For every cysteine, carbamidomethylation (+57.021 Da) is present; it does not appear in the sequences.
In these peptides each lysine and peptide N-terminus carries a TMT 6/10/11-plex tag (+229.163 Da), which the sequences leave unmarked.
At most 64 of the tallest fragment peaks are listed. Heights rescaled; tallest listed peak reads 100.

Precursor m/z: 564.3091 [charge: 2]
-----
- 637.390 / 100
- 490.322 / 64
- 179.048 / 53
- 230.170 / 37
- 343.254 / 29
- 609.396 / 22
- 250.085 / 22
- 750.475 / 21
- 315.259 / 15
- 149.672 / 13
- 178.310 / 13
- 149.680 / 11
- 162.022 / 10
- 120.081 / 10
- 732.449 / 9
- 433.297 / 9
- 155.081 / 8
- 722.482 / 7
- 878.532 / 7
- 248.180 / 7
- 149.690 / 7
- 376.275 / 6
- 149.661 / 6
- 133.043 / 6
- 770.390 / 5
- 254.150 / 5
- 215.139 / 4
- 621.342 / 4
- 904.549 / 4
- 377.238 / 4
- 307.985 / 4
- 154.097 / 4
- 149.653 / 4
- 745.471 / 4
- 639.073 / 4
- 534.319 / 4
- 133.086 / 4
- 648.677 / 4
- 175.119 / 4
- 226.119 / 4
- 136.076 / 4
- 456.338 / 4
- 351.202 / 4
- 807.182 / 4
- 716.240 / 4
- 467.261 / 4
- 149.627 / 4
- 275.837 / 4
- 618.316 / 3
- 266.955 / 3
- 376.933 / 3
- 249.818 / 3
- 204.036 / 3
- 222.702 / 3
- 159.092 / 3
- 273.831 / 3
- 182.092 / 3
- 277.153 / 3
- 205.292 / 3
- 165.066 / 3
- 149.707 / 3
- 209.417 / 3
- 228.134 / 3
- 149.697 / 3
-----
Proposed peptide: LFFIQAC
Confidence: about even, 50%
Competing matches: IFFIQAC (about even, 50%)
Measured neutral mass: 1126.604 Da
Labelled peaks (top candidate): 637.390 [b3] | 490.322 [b2] | 179.048 [y1] | 230.170 [intact tag] | 343.254 [b1] | 609.396 [a3] | 250.085 [y2] | 750.475 [b4] | 315.259 [a1] | 120.081 [imm(F)] | 722.482 [a4] | 878.532 [b5] | 133.043 [imm(C(cam))]

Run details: Material from Mus musculus was analysed. Conditions of this sample: material: jejunal tissue. The enzyme used for digestion was trypsin. MS instrument: Orbitrap Fusion Lumos | fragmentation: HCD.